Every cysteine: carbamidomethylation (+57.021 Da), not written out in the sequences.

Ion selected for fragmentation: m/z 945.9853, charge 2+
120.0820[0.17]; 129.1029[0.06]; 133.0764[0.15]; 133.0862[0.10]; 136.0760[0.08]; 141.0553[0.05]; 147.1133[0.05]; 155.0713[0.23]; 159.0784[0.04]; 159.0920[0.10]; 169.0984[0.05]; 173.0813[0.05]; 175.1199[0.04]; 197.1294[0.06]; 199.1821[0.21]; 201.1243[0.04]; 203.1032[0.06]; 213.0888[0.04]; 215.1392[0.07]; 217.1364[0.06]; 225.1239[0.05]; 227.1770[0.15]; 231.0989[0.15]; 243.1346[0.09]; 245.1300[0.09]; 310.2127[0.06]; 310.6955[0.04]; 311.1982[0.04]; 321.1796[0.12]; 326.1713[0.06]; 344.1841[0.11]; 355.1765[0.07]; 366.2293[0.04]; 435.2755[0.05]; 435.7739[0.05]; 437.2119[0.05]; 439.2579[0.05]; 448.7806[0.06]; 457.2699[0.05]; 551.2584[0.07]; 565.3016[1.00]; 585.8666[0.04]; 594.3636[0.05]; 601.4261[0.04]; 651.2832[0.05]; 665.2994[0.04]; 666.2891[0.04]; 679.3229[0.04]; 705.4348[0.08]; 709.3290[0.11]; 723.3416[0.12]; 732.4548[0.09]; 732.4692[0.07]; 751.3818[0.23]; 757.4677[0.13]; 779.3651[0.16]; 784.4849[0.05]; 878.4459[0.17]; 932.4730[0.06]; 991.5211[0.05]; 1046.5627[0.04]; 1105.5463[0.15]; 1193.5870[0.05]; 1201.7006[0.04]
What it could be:
1) LLTELESPAWWPFSSK (highly likely, 90%)
PTMs: none | Precursor mass error: -0.2 ppm | Backbone bonds with an ion: 7 of 15 | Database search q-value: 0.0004 | From protein: Synaptosomal-associated protein 47 (SNAP47, Q5SQN1) | Residues: 212-227 | Measured neutral mass: 1889.956 Da
Ion assignments: 147.11 [y1]; 321.18 [y3]; 565.30 [y5]; 751.38 [y6]; 1105.55 [y9]; 227.18 [b2]; 457.27 [b4]; 129.10 [y1-H2O]; 310.21 [b3-H2O]; 439.26 [b4-H2O]; 199.18 [a2]; 169.10 [int(PA)]; 197.13 [int(LT-H2O)]; 203.10 [int(TE-CO)]; 213.09 [int(TE-H2O)]; 215.14 [int(LT)]; 217.14 [int(PF-CO)]; 225.12 [int(EL-H2O)]; 231.10 [int(TE)]; 243.13 [int(EL)]; 245.13 [int(PF)]; 326.17 [int(LTE-H2O)]; 344.18 [int(LTE)]; 355.18 [int(PAW)]; 120.08 [imm(F)]; 159.09 [imm(W)]

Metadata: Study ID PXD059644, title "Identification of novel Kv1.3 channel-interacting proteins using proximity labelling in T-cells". The sample was obtained from Homo sapiens. Sample details: strain: Jurkat clone E6-1; material: cells; medium: RPMI-1640 with 10% FBS. Proteolytic enzyme: trypsin. MS instrument: Q Exactive. Fragments with a clear isotope pattern were recalculated as singly charged ions.